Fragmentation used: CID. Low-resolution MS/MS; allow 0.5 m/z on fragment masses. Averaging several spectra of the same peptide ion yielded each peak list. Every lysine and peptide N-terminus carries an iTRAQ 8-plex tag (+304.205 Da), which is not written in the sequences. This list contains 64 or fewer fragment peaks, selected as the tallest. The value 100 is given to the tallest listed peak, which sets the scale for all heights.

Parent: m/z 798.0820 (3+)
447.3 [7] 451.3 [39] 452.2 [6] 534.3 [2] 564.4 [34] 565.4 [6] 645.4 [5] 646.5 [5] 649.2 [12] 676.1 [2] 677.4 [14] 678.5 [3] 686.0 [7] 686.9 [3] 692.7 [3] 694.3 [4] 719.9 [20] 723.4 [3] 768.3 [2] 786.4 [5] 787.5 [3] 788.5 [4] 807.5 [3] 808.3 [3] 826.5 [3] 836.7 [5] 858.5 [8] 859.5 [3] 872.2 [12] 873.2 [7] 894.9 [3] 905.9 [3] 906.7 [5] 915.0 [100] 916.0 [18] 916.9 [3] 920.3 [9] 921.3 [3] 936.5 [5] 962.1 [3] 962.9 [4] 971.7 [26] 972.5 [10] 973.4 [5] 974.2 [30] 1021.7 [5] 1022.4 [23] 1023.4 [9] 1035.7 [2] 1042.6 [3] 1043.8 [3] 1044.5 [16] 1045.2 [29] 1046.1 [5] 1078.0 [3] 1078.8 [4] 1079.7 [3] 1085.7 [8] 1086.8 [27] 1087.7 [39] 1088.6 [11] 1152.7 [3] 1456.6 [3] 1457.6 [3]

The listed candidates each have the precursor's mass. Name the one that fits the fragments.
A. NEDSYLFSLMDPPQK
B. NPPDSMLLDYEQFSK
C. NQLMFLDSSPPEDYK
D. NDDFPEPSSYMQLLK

The answer is D. Matched b and y ions by option: 2 for A, 1 for B, 2 for C and 10 for D.

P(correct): 0.99
Fragment assignments: [(451.3, "y1"), (452.2, "y1 isotope"), (534.3, "b2"), (564.4, "y2"), (565.4, "y2 isotope"), (649.2, "b3"), (677.4, "y3"), (678.5, "y3 isotope"), (686.0, "y9++"), (719.9, "b10-H2O++"), (788.5, "y4-NH3"), (858.5, "b12++"), (872.2, "y12++"), (905.9, "b13-H2O++"), (915.0, "b13++"), (936.5, "y5"), (971.7, "b14++"), (1022.4, "b6"), (1023.4, "b6 isotope"), (1456.6, "b10")]